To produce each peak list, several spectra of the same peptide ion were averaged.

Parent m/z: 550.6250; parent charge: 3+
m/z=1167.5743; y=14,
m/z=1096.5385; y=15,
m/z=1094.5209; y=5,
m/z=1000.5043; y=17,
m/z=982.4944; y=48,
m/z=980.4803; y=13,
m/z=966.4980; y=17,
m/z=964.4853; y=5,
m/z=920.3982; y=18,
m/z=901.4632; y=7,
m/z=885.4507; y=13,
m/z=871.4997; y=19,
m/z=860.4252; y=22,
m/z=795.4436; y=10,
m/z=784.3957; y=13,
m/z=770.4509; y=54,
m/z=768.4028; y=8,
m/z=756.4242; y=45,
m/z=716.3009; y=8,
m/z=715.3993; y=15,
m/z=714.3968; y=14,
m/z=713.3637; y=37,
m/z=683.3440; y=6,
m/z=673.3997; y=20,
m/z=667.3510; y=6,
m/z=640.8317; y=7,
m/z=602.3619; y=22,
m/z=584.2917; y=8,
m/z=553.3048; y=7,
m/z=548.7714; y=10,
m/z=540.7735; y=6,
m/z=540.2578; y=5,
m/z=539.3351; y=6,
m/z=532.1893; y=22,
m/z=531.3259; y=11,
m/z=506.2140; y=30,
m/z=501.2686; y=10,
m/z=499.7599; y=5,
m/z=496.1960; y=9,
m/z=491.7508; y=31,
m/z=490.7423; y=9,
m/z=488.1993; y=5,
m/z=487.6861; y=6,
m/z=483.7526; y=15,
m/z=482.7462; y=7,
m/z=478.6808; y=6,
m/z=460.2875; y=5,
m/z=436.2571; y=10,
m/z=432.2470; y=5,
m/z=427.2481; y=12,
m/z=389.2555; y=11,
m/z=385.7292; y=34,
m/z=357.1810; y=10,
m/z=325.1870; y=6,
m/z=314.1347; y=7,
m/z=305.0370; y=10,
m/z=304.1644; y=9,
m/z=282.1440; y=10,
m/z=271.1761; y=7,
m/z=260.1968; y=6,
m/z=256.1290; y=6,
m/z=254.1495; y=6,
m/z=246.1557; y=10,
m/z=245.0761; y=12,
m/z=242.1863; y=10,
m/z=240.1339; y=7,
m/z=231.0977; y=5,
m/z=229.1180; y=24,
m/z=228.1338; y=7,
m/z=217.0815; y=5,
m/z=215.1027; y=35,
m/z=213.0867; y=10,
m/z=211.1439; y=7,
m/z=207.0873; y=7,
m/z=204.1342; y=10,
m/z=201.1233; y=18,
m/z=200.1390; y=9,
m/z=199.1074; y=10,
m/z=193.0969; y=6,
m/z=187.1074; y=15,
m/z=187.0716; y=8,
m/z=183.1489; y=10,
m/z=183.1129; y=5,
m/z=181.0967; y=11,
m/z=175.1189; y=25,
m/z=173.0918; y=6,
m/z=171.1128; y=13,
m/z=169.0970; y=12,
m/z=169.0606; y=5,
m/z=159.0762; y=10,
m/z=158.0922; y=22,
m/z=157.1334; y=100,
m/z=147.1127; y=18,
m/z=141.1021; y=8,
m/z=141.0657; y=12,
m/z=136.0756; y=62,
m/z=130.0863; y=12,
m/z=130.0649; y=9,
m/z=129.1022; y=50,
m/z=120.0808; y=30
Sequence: AINALANPTT[+15.9949]NSYKR
Reliability: 0.99
Molecular formula: C70H116N22O24 | Bonds covered: 8 of 14 | Protein match: Glutamine synthetase (glnA, P0A9C5) | Position in protein: 308-322 | Organism: Escherichia coli | Stretches of unproven order: A1-A4, P8-T9, S12-K14
What each peak is:
m/z 175.1189: y1
m/z 553.3048: y4
m/z 667.3510: y5
m/z 784.3957: y6
m/z 982.4944: y8
m/z 491.7508: y8 2+
m/z 1096.5385: y9
m/z 548.7714: y9 2+
m/z 1167.5743: y10
m/z 584.2917: y10 2+
m/z 640.8317: y11 2+
m/z 158.0922: y1-NH3
m/z 964.4853: y8-H2O
m/z 482.7462: y8-H2O 2+
m/z 540.2578: y9-NH3 2+
m/z 282.1440: b3-NH3
m/z 157.1334: a2
m/z 271.1761: a3
m/z 136.0756: imm(Y)

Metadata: Organism: Escherichia coli. Note that fragmentation was by HCD.